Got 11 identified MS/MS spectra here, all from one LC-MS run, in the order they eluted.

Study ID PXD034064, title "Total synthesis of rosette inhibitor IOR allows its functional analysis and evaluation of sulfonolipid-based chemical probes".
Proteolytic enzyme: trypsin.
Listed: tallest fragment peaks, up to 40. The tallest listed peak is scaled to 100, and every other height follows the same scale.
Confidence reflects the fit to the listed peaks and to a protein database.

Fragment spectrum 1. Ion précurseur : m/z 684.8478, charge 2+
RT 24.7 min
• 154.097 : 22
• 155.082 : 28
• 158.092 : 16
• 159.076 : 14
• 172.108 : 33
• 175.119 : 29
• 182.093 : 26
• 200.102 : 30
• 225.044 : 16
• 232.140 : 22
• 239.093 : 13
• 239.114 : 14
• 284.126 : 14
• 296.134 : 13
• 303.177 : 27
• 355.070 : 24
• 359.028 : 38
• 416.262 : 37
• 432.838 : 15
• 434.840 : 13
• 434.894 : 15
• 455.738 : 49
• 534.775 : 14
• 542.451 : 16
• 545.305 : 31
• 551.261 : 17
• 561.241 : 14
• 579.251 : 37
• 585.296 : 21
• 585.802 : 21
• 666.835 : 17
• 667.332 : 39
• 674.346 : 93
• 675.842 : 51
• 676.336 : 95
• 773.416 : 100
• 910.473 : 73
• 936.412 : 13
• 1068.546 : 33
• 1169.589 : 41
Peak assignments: 175.119 y1 | 232.140 y2 | 303.177 y3 | 416.262 y4 | 545.305 y5 | 674.346 y6 | 773.416 y7 | 910.473 y8 | 455.738 y8(2+) | 1068.546 y10 | 534.775 y10(2+) | 1169.589 y11 | 585.296 y11(2+) | 200.102 b2 | 158.092 y1-NH3 | 182.093 b2-H2O | 284.126 b3-NH3 | 579.251 b6-NH3 | 936.412 b9-NH3 | 172.108 a2 | 675.842 p-H2O(2+) | 676.336 p-NH3(2+) | 159.076 int TG | 239.114 int TH | 296.134 int GTH | 585.802 y11(2+) iso1
Best match: QATGTHVEEIAGR - 99%

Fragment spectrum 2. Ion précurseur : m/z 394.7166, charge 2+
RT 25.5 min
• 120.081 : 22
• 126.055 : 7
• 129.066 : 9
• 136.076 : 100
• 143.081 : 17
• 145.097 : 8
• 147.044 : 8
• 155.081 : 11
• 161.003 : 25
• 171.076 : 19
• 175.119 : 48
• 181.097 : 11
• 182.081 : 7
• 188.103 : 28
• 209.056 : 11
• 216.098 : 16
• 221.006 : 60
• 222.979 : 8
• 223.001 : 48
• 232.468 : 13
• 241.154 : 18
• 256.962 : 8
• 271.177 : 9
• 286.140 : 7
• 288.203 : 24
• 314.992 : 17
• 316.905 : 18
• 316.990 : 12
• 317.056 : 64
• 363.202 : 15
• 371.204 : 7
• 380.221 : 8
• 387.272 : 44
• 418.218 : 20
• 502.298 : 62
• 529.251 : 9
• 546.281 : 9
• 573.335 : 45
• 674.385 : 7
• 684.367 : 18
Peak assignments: 175.119 y1 | 288.203 y2 | 387.272 y3 | 502.298 y4 | 573.335 y5 | 674.385 y6 | 216.098 b2 | 271.177 y2-NH3 | 188.103 a2 | 286.140 int ADV
Best match: NTADVLR - 99%

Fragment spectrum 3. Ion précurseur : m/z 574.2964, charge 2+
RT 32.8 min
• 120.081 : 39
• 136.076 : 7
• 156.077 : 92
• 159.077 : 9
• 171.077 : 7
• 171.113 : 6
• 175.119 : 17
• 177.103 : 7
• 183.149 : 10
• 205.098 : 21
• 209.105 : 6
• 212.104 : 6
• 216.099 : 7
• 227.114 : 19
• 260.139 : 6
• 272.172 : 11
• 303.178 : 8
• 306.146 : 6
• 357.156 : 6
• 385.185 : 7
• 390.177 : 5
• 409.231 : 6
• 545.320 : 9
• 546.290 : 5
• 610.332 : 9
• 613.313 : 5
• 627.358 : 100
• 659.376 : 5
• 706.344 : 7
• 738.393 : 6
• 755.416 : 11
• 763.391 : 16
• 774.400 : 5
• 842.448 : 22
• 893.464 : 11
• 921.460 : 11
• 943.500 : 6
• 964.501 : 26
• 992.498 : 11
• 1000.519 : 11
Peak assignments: 175.119 y1 | 303.178 y2 | 627.358 y5 | 755.416 y6 | 842.448 y7 | 943.500 y8 | 1000.519 y9 | 205.098 b2 | 306.146 b3 | 610.332 y5-NH3 | 738.393 y6-NH3 | 177.103 a2 | 159.077 int GT | 212.104 int PN | 216.099 int SQ | 120.081 immonium F
Best match: FGTSQPNIQR - 99%

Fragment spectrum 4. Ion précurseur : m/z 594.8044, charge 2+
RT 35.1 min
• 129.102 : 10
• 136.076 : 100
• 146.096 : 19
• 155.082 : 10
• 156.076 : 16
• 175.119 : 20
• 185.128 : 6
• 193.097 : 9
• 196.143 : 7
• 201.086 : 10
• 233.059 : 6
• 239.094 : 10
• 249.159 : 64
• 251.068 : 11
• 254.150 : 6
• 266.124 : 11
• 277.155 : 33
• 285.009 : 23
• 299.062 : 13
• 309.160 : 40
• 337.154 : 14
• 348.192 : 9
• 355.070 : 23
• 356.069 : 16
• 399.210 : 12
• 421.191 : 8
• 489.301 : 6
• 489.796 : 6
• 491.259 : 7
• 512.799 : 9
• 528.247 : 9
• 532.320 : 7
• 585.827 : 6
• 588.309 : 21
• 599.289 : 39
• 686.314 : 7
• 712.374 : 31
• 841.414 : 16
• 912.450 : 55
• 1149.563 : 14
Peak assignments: 175.119 y1 | 399.210 y3 | 528.247 y4 | 599.289 y5 | 712.374 y6 | 841.414 y7 | 912.450 y8 | 277.155 b2 | 348.192 b3 | 249.159 a2 | 185.128 int LA | 201.086 int AE | 136.076 immonium Y
Best match: YLAEIAESHR - 99%

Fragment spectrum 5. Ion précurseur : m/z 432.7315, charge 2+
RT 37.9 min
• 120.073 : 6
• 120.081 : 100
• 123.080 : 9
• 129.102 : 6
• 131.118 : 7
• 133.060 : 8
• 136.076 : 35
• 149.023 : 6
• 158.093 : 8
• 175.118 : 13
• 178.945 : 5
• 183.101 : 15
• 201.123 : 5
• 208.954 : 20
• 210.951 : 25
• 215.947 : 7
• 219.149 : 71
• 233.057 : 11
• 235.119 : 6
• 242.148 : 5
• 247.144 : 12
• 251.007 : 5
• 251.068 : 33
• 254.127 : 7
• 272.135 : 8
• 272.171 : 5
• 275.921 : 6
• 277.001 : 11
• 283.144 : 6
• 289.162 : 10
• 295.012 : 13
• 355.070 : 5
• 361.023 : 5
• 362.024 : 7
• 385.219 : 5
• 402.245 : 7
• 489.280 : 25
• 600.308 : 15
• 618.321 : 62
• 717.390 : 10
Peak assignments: 175.118 y1 | 289.162 y3 | 402.245 y4 | 489.280 y5 | 618.321 y6 | 717.390 y7 | 247.144 b2 | 158.093 y1-NH3 | 272.135 y3-NH3 | 385.219 y4-NH3 | 600.308 y6-H2O | 219.149 a2 | 201.123 int SL | 120.081 immonium F
Best match: FVESLGGR - 99%

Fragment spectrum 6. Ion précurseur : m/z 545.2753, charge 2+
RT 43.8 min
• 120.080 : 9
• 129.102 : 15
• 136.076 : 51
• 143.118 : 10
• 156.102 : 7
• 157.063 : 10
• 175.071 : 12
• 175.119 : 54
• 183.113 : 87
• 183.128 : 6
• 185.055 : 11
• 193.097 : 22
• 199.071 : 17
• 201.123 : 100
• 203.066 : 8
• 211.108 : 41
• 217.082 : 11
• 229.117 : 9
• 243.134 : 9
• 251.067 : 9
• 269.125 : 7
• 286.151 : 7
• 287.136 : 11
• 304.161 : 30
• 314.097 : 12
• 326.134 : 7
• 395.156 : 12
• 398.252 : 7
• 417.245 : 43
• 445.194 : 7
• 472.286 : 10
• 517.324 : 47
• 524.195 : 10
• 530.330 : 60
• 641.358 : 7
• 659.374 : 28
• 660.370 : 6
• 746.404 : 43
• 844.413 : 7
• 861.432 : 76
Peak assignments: 175.119 y1 | 304.161 y2 | 417.245 y3 | 530.330 y4 | 659.374 y5 | 746.404 y6 | 861.432 y7 | 229.117 b2 | 286.151 y2-H2O | 287.136 y2-NH3 | 641.358 y5-H2O | 844.413 y7-NH3 | 211.108 b2-H2O | 326.134 b3-H2O | 201.123 a2 | 175.071 int DS-CO | 185.055 int DS-H2O | 199.071 int SE-H2O | 203.066 int DS | 217.082 int SE | 243.134 int EL | 445.194 int DSEL
Best match: EVDSELIER - 99%

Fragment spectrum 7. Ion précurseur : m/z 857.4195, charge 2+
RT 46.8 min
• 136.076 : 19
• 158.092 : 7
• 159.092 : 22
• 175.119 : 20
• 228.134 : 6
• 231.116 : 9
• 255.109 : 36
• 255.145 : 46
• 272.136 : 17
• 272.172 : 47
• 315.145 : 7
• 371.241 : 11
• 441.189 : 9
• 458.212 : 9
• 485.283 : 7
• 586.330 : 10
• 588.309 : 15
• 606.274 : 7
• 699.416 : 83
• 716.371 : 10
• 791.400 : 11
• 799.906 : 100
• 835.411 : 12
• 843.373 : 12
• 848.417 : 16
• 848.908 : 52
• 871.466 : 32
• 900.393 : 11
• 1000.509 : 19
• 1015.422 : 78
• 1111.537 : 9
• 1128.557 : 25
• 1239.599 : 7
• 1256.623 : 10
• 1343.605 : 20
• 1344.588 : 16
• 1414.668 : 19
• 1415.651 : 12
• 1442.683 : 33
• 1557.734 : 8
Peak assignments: 175.119 y1 | 272.172 y2 | 371.241 y3 | 485.283 y4 | 586.330 y5 | 699.416 y6 | 871.466 y8 | 1000.509 y9 | 1128.557 y10 | 1256.623 y11 | 799.906 y13(2+) | 272.136 b2 | 458.212 b3 | 843.373 b6 | 900.393 b7 | 1015.422 b8 | 1343.605 b11 | 1442.683 b12 | 158.092 y1-NH3 | 255.145 y2-NH3 | 1111.537 y10-NH3 | 1239.599 y11-NH3 | 791.400 y13-NH3(2+) | 255.109 b2-NH3 | 441.189 b3-NH3 | 606.274 b10-H2O(2+) | 1414.668 a12 | 848.417 p-H2O(2+) | 848.908 p-NH3(2+) | 315.145 int WQ | 159.092 immonium W
Best match: DRWQQEGDITNVPR - 99%

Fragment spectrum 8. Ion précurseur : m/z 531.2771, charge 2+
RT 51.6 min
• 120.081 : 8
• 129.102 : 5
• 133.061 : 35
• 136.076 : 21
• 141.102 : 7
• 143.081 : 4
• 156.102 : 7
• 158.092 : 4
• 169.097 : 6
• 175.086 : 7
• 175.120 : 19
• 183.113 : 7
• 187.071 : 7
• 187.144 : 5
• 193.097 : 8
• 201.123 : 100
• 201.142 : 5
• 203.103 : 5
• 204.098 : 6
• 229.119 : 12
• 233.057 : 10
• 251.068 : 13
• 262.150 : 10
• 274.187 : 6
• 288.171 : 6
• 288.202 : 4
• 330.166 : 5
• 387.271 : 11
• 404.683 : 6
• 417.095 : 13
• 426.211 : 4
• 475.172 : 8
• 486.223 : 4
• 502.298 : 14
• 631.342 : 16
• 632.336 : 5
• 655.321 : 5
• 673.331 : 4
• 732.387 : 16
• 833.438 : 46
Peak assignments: 175.120 y1 | 274.187 y2 | 387.271 y3 | 502.298 y4 | 631.342 y5 | 732.387 y6 | 833.438 y7 | 229.119 b2 | 330.166 b3 | 158.092 y1-NH3 | 201.123 a2 | 203.103 int TT
Best match: DITTEDIVR - 99%

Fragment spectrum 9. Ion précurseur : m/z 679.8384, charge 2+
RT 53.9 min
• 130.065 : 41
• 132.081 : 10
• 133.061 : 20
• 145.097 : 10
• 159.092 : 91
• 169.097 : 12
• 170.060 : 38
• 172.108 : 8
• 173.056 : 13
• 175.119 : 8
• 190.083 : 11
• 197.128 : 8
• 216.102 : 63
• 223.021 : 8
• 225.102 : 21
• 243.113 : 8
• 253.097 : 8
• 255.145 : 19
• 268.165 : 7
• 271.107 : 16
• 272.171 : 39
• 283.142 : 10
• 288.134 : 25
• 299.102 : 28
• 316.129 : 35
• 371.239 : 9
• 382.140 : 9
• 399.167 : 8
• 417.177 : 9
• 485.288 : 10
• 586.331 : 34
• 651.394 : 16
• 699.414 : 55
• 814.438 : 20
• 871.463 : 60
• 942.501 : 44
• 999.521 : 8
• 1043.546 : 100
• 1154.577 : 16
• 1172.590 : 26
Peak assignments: 175.119 y1 | 272.171 y2 | 371.239 y3 | 485.288 y4 | 586.331 y5 | 699.414 y6 | 814.438 y7 | 871.463 y8 | 942.501 y9 | 1043.546 y10 | 1172.590 y11 | 316.129 b2 | 417.177 b3 | 255.145 y2-NH3 | 1154.577 y11-H2O | 399.167 b3-H2O | 288.134 a2 | 173.056 int GD | 197.128 int VP | 159.092 immonium W
Best match: WETAGDITNVPR - 99%

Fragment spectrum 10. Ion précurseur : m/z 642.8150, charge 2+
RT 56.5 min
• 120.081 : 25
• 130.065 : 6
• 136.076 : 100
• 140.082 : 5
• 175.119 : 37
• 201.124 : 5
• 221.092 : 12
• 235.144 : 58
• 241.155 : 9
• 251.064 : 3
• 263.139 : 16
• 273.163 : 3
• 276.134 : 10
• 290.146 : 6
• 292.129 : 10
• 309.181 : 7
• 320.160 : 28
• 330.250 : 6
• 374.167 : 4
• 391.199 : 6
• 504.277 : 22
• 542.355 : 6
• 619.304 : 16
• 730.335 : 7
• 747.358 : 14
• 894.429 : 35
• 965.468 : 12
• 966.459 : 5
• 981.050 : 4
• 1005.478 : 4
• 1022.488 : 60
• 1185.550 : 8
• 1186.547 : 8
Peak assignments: 175.119 y1 | 290.146 y2 | 504.277 y4 | 619.304 y5 | 747.358 y6 | 965.468 y8 | 1022.488 y9 | 1185.550 y10 | 263.139 b2 | 320.160 b3 | 391.199 b4 | 894.429 b8 | 374.167 y3-NH3 | 730.335 y6-NH3 | 235.144 a2 | 221.092 int YG | 276.134 int FQ | 292.129 int YGA | 120.081 immonium F | 136.076 immonium Y | 1186.547 y10 iso1
Best match: VYGAFQDITDR - 99%

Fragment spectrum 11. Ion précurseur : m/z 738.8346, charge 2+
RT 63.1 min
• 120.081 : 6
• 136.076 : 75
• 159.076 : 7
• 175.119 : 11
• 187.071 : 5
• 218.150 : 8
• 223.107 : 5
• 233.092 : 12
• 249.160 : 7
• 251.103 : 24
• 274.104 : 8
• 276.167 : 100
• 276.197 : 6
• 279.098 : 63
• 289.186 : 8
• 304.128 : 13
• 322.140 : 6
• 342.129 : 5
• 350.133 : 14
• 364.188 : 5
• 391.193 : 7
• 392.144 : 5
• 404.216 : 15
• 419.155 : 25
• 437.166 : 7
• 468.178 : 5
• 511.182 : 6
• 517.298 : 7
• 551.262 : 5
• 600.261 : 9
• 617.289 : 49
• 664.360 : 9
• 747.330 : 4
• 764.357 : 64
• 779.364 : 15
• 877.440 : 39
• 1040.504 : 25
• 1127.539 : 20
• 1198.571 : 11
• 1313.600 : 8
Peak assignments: 175.119 y1 | 276.167 y2 | 391.193 y3 | 617.289 y5 | 764.357 y6 | 877.440 y7 | 1040.504 y8 | 1127.539 y9 | 1198.571 y10 | 1313.600 y11 | 279.098 b2 | 350.133 b3 | 437.166 b4 | 600.261 y5-NH3 | 747.330 y6-NH3 | 419.155 b4-H2O | 251.103 a2 | 322.140 a3 | 159.076 int AS | 187.071 int DA | 274.104 int DAS | 342.129 int PED | 364.188 int SYI | 120.081 immonium F | 136.076 immonium Y
Best match: YDASYIFPEDTR - 99%